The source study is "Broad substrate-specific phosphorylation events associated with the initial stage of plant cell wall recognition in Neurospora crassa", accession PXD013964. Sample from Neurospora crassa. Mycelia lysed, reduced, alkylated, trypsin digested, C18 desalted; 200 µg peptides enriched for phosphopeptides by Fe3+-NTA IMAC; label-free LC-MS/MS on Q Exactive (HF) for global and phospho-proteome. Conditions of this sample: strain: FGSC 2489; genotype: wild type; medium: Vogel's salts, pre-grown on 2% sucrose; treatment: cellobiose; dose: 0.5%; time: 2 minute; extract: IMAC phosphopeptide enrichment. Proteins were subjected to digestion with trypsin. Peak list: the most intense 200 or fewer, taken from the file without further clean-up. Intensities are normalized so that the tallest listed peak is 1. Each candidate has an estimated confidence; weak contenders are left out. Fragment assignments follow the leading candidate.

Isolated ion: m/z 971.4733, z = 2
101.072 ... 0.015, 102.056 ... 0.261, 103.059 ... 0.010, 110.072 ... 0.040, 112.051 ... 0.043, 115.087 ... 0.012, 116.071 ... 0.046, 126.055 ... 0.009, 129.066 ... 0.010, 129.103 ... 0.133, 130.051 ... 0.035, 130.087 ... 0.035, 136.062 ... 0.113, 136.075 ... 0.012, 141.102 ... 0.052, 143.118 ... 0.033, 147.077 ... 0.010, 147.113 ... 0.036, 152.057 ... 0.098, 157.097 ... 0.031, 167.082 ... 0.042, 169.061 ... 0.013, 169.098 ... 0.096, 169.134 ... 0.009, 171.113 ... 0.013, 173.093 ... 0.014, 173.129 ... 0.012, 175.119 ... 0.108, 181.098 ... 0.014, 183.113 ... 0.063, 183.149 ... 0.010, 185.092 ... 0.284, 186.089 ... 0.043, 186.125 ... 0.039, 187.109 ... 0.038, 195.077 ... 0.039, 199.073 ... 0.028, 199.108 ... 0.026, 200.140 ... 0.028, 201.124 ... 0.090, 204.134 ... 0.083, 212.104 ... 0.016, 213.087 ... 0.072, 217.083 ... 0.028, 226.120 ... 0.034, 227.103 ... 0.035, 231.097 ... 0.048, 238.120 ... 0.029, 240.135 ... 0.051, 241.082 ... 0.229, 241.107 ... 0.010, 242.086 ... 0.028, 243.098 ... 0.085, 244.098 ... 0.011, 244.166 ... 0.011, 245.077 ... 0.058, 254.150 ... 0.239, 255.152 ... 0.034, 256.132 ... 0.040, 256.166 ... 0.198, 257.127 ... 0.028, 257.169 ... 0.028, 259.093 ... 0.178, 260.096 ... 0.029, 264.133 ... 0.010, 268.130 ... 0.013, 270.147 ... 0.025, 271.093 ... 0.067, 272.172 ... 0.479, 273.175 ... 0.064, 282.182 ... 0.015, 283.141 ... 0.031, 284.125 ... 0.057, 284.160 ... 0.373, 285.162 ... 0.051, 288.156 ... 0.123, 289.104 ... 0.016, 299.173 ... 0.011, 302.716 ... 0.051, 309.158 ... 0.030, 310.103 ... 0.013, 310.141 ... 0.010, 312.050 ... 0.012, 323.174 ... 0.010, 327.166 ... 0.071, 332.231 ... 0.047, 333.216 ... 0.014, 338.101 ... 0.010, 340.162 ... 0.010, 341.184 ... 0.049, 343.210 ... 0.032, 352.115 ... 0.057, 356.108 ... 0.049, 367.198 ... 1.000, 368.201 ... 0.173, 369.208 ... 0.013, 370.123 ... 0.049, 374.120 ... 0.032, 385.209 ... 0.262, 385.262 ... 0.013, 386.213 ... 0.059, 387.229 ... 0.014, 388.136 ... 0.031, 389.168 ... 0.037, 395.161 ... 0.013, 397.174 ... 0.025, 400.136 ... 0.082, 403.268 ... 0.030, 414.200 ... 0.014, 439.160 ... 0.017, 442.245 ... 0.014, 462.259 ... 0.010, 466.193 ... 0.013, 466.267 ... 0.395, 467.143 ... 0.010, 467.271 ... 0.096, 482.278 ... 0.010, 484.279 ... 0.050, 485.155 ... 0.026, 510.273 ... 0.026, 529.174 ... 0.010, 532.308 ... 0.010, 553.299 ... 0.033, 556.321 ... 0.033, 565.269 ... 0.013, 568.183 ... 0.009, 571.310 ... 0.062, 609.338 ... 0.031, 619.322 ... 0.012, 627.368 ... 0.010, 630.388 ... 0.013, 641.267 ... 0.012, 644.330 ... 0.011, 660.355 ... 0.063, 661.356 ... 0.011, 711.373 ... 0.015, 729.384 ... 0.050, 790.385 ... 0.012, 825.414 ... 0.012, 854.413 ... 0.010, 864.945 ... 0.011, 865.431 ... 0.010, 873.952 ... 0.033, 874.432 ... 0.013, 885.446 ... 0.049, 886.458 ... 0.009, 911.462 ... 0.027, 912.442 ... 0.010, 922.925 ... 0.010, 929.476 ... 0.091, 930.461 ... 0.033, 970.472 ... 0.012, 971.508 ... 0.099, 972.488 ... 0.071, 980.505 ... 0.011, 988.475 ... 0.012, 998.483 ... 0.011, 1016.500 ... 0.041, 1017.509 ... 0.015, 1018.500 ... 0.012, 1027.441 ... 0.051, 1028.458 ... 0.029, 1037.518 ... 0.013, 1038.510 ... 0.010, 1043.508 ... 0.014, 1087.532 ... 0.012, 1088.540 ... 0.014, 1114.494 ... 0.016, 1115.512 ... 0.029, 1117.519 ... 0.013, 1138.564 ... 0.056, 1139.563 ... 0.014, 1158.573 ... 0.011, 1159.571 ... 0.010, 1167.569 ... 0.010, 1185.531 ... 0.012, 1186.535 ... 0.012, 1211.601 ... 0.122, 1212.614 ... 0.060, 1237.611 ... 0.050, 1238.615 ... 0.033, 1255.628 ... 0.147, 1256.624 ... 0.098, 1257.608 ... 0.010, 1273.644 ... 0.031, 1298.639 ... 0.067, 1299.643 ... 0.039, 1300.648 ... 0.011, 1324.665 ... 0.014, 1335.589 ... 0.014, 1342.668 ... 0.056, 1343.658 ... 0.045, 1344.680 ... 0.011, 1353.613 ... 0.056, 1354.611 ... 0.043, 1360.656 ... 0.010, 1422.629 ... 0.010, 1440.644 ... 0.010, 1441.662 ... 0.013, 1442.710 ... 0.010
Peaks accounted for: y1 +R 175.119, y2 +P 272.172, y3 +A 343.210, b2 +SL 201.124, b3 +S 288.156, b6 +SVP 571.310, b8 +SA 729.384, b14 1441.662, b2-H2O 183.113, b3-H2O 270.147, b6-H2O 553.299, b8-H2O 711.373, a2 173.129, imm(H) 110.072, imm(Y) 136.075, y2 isotope 273.175
Suggested sequence: SLSSVPSAHYPNSNASAPR (90%)
Molecular formula: C82H128N26O29
Precursor mass error: -1.0 ppm
Intensity explained: 12%
From protein: Uncharacterized protein (NCU08837, Q7S8X8)
Position in protein: 314-332
Organism: Neurospora crassa
Residues the ladder does not order: S1-L2, S4-P6, S7-A8, H9-N14, A15-S16